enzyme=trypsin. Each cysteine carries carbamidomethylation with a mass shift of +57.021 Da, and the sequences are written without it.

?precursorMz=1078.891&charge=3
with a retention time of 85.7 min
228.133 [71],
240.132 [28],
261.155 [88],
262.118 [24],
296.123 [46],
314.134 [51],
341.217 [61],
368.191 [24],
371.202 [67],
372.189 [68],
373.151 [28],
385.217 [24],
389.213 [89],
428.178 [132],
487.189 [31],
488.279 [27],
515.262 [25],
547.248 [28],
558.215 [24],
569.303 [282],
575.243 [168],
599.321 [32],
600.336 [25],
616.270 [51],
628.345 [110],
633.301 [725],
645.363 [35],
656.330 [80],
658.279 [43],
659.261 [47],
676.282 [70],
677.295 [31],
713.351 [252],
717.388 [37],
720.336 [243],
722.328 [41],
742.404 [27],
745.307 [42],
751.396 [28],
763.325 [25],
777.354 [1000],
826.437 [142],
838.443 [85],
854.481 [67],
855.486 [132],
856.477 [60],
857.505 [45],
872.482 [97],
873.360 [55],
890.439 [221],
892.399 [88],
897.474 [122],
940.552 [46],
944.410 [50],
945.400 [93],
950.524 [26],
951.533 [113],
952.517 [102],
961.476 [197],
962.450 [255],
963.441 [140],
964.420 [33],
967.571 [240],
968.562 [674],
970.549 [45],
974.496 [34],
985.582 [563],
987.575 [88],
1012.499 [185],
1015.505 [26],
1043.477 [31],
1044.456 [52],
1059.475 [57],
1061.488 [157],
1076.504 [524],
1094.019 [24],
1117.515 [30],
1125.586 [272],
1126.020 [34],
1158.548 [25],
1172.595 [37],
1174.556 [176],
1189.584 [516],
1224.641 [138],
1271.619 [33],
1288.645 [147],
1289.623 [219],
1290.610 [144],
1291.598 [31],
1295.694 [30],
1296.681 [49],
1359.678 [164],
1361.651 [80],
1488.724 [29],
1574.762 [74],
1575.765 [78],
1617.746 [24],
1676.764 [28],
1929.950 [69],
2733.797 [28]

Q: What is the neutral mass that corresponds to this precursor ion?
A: The calculation (m/z − 1.00728) × 3 returns 3233.651 Da.

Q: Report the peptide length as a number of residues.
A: Peptide length = 29 residues.

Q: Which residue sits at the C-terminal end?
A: Lysine, i.e. K.

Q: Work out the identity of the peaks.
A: 777.354 -> y7; 633.301 -> y5; 968.562 -> b8-NH3; 985.582 -> b8; 1076.504 -> y10; 1189.584 -> y11; 569.303 -> y5-CH4SO; 1125.586 -> y11-CH4SO; 713.351 -> y7-CH4SO; 720.336 -> y6; 967.571 -> b8-H2O; 890.439 -> y8; 961.476 -> y9; 1012.499 -> y10-CH4SO; 575.243 -> internal PSENF; 1359.678 -> y13; 1288.645 -> y12; 826.437 -> y8-CH4SO; 428.178 -> internal PSEN; 897.474 -> y9-CH4SO; 628.345 -> b5-NH3; 872.482 -> b7; 389.213 -> y3; 261.155 -> y2; 656.330 -> y6-CH4SO; 1575.765 -> y15 iso1; 1574.762 -> y15; 228.133 -> internal IN; 1929.950 -> b17-NH3; 372.189 -> y3-NH3; 854.481 -> b7-H2O; 371.202 -> b6-H2O^2; 341.217 -> internal INL; 1059.475 -> y10-NH3; 616.270 -> y5-NH3; 314.134 -> internal PSE; 296.123 -> internal PSE-H2O; 645.363 -> b5; 1271.619 -> y12-NH3; 1295.694 -> y13-CH4SO; 373.151 -> internal PM[Oxidation]Q; 240.132 -> b2-NH3; 515.262 -> b4-NH3; 262.118 -> internal NF; 385.217 -> b3; 368.191 -> b3-NH3

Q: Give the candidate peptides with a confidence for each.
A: QKQFINLIPSENFTSQAVLDALGSPM[Oxidation]QNK 99%

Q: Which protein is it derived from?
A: Serine hydroxymethyltransferase (SMACR_07643, A0A8S8ZYD5), residues 96 to 124.

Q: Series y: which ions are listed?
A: y2, y3, y5, y6, y7, y8, y9, y10, y11, y12, y13 and y15.

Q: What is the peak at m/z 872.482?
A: The annotation at m/z 872.482 is b7, which stands for the first 7 residues (QKQFINL), charge 1+.